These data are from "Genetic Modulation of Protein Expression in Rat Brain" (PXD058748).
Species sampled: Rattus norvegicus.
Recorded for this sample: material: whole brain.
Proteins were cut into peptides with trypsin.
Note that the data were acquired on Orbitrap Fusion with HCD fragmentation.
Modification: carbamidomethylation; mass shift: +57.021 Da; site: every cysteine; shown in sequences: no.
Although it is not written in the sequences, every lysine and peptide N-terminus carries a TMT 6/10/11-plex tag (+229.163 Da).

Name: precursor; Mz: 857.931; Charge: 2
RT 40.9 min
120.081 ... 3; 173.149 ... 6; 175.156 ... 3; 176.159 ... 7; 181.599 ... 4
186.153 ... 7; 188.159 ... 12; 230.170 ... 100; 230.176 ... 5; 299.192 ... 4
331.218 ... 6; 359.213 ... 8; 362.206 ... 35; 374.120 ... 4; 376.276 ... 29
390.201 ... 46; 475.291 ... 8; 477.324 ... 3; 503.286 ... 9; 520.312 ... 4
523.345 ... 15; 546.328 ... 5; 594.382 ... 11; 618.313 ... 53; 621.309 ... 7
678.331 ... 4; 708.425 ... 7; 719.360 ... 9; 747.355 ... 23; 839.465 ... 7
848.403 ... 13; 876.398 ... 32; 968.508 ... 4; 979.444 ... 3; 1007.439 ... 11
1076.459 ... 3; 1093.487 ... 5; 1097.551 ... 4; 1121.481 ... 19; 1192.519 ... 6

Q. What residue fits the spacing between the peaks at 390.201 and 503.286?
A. The gap equals 113.085 and corresponds to leucine or isoleucine (L/I), which has a residue mass of 113.084.

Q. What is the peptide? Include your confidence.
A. CLDEEMNAFK
Match confidence: confident

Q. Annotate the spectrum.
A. 376.276 y1 | 523.345 y2 | 594.382 y3 | 708.425 y4 | 839.465 y5 | 968.508 y6 | 1097.551 y7 | 390.201 b1 | 503.286 b2 | 618.313 b3 | 747.355 b4 | 876.398 b5 | 1007.439 b6 | 1121.481 b7 | 1192.519 b8 | 362.206 a1 | 475.291 a2 | 719.360 a4 | 848.403 a5 | 979.444 a6 | 1093.487 a7 | 374.120 internal DEE | 120.081 imm F | 230.170 intact tag

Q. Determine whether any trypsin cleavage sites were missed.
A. No, none.

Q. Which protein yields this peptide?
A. Septin (Septin6, A0A8I6AA08), residues 388 to 397.